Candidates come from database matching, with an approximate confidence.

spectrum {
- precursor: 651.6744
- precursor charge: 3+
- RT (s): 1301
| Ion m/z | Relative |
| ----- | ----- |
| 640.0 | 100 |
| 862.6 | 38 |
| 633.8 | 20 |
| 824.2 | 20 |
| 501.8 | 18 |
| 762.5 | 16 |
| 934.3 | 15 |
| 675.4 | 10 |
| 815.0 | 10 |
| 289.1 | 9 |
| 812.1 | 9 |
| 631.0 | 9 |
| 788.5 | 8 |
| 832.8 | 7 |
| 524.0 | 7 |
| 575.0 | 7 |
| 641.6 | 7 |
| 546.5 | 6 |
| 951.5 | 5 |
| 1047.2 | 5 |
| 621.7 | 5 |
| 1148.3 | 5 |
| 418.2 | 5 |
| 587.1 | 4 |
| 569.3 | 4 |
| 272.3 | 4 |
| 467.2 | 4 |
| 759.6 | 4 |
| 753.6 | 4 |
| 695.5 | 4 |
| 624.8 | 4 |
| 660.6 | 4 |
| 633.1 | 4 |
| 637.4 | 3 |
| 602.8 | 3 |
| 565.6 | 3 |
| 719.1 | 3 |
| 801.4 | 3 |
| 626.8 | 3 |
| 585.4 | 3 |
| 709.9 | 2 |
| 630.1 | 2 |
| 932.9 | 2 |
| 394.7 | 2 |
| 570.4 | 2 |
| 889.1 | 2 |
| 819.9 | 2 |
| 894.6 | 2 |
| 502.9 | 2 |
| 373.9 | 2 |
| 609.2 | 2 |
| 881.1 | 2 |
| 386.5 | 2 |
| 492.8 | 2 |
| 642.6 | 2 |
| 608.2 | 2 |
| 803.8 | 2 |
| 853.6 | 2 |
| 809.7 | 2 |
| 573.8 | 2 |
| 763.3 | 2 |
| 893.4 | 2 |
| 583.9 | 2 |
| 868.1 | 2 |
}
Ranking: {"QTTVSYRDLTIEKENR": "99%"}
PTMs: none; Molecular formula: C82H137N25O30; Monoisotopic mass: 1951.9963 Da; Error: +2.6 ppm; Backbone bonds with an ion: 11 of 15; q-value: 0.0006; Protein match: DNA-binding response OmpR family regulator (C8U37_10722, A0A2T5ILF3); Residues: 135-150; Protein's organism: Trichococcus patagoniensis; Stretches of unproven order: Q1-T2, R7-D8, L9-T10, N15-R16
Fragment assignments:
640.0,b11++
862.6,y14++
824.2,b14-H2O++
501.8,y8++
762.5,y12++
675.4,y5
289.1,y2
812.1,y13++
631.0,b11-H2O++
788.5,y6
546.5,y4
951.5,b8
418.2,y3
637.4,y10++
719.1,y11++

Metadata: This sample is of Trichococcus patagoniensis origin. Sample conditions: strain: DSM 18806T; material: cells; treatment: growth at 0 °C; extract: French press lysate, in-gel tryptic digest; fraction: gel slice d. Proteins were digested with trypsin. Mass spectrometer: LTQ Orbitrap. Fragmentation method: CID. The fragment scans are low resolution (about ±0.5 m/z).